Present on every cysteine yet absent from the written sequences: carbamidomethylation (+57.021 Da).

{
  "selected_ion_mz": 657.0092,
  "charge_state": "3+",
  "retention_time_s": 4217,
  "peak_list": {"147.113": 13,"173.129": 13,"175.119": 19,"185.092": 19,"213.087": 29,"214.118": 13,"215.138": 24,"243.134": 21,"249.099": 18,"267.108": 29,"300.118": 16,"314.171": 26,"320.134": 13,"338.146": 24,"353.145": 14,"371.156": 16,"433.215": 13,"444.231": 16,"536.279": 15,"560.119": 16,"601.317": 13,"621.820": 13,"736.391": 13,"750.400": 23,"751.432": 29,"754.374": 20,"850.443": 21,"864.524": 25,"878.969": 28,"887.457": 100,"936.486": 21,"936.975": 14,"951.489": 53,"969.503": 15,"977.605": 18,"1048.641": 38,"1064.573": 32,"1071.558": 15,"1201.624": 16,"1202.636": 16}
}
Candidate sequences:
  PDSAVVAQHLTNTVFVDR (0.99)
Formula: C86H137N25O28; Mass error: -0.4 ppm; Intensity explained: 44%; Bond coverage: 12 of 17; Measured neutral mass: 1968.006 Da
Fragment annotation: 175.119 = y1+, 536.279 = y4+, 736.391 = y6+, 850.443 = y7+, 951.489 = y8+, 1064.573 = y9+, 1201.624 = y10+, 601.317 = y10++, 750.400 = y13++, 878.969 = y16++, 936.486 = y17++, 213.087 = b2+, 300.118 = b3+, 371.156 = b4+, 353.145 = b4-H2O+, 185.092 = a2+, 215.138 = int. LT, 1202.636 = y10+ isotope

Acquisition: The specimen is from Homo sapiens. Recorded for this sample: strain: NB4; material: cells; medium: RPMI-1640; method: label-free nanoLC-MS/MS, Q Exactive, Top10 HCD. Acquired with HCD fragmentation.